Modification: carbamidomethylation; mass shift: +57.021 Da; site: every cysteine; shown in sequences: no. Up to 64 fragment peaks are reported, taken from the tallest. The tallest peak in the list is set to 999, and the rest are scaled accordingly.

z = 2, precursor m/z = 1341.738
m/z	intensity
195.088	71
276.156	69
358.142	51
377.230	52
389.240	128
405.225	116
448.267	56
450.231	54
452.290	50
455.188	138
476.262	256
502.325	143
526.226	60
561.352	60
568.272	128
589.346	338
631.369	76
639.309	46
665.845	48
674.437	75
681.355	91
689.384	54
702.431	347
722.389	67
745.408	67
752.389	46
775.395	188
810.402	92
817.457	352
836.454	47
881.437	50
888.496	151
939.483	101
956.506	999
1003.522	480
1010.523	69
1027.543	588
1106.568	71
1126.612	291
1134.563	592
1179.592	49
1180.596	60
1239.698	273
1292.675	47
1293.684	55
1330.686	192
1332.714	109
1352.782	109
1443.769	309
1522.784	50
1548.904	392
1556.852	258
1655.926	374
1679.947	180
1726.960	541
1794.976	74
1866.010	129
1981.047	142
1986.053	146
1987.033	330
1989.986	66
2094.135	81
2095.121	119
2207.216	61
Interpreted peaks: 276.156 is y2 +EK | 389.240 is y3 +L | 502.325 is y4 +L | 631.369 is y5 +E | 745.408 is y6 +N | 956.506 is y8 +PN | 1027.543 is y9 +A | 1126.612 is y10 +V | 1239.698 is y11 +I | 1352.782 is y12 +I | 1548.904 is y14 +PV | 1679.947 is y15 +M | 1794.976 is y16 +D | 1866.010 is y17 +A | 1981.047 is y18 +D | 2094.135 is y19 +I | 2207.216 is y20 +L | 195.088 is b2 +HG | 405.225 is b4 +PL | 476.262 is b5 +A | 589.346 is b6 +L | 702.431 is b7 +I | 817.457 is b8 +D | 888.496 is b9 +A | 1003.522 is b10 +D | 1134.563 is b11 +M | 1330.686 is b13 +PV | 665.845 is b13^2 | 1443.769 is b14 +I | 722.389 is b14^2 | 1556.852 is b15 +I | 1655.926 is b16 +V | 1726.960 is b17 +A | 939.483 is y8-NH3 | 1010.523 is y9-NH3 | 377.230 is a4 | 448.267 is a5 | 561.352 is a6 | 674.437 is a7 | 1106.568 is a11 | 358.142 is internal NNE | 455.188 is internal PNNE | 568.272 is internal PNNEL | 681.355 is internal PNNELL | 2095.121 is y19 isotope
Call: HGPLALIDADMPVIIVAPNNELLEK, very high, 99%
Modified residues: none
Formula: C121H200N30O36S
Calculated mass: 2681.4462 Da
Share of listed intensity explained: 85%
Cleavages seen: 19 of 24
Protein: Glutamine--fructose-6-phosphate aminotransferase [isomerizing] (glmS, Q7NA97)
Residues: 505-529
Neutral mass: 2681.461 Da
Order not shown by the fragments: H1-G2, P3-L4, P12-V13, P18-N19, E24-K25

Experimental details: The sample is from Photorhabdus laumondii. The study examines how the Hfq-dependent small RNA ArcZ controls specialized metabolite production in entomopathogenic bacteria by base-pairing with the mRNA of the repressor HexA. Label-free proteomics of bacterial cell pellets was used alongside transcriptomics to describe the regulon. The digest was prepared with trypsin. The data come from Q Exactive.